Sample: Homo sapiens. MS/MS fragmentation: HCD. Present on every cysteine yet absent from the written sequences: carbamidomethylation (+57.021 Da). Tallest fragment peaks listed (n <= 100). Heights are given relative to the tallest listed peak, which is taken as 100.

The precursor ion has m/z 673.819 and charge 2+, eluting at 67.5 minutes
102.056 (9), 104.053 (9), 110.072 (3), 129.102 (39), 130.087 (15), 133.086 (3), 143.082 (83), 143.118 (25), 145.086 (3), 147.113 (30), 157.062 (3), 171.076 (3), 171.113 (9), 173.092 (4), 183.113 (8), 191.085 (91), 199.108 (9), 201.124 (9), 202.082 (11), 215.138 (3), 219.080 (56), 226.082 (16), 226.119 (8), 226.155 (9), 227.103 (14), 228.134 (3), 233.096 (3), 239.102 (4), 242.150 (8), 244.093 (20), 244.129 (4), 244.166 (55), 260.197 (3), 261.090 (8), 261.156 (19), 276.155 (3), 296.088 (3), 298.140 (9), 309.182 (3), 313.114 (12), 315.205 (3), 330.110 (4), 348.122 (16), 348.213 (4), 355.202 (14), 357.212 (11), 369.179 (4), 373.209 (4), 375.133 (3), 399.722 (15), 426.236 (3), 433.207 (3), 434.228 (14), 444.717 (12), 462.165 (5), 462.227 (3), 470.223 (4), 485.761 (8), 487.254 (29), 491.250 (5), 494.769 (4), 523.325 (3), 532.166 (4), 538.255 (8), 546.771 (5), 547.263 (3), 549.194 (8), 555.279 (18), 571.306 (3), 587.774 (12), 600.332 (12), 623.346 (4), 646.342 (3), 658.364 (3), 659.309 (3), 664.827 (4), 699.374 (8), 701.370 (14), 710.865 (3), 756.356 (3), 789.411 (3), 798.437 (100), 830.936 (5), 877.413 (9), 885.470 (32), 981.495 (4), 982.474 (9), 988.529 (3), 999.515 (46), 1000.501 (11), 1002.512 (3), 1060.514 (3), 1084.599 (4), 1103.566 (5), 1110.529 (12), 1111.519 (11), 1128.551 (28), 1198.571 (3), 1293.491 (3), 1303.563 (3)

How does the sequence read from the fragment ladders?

Neutral precursor mass: 1345.623 Da, from m/z 673.819 at charge 2+.

y ladder from the C-terminus, baseline water + proton = 19.018:
y1 147.113: +128.095 = K
y2 244.166: +97.053 = P
y3 373.209: +129.043 = E
y4 487.254: +114.045 = N
y5 600.332: +113.078 = L/I
y7 798.437: +198.105 = a mass that would fit P + T
y8 885.470: +87.033 = S
y9 999.515: +114.045 = N
y10 1128.551: +129.036 = E
Delta (MH+ - last y): 218.08 = a mass that would fit A + M(+15.99), or M + S

b ladder, starting at 1.007 for a proton, read from the N-terminus:
b2 219.080: +218.073 = a mass that would fit A + M(+15.99), or M + S
b3 348.122: +129.042 = E
b4 462.165: +114.043 = N
b5 549.194: +87.029 = S

That gives <218.073>ENS<198.105>LNEPK; these steps do not settle the rest. L is written for L/I.

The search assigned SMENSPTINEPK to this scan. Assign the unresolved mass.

SM weighs 218.073, for the gap of 218.073.
PT weighs 198.100, for the gap of 198.105.
The peptide's calculated mass is 1345.618 Da.

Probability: 99%
Peak identities:
102.056  E immonium
104.053  M immonium
129.102  y1-H2O+
130.087  y1-NH3+
147.113  y1+
171.113  internal PT-CO
191.085  a2+
199.108  internal PT
202.082  internal NS
215.138  internal TI
219.080  b2+
226.082  internal EN-H2O
226.155  y2-H2O+
227.103  internal EP
228.134  internal IN
233.096  internal ME-CO
244.093  internal EN
244.166  y2+
261.090  internal ME
330.110  b3-H2O+
348.122  b3+
355.202  y3-H2O+
373.209  y3+
375.133  internal MEN
399.722  y7++
426.236  internal PTIN
434.228  y8-H2O++
462.165  b4+
470.223  y4-NH3+
487.254  y4+
491.250  y9-H2O++
532.166  b5-NH3+
549.194  b5+
555.279  internal PTINE
600.332  y5+
798.437  y7+
885.470  y8+
981.495  y9-H2O+
982.474  y9-NH3+
999.515  y9+
1111.519  y10-NH3+
1128.551  y10+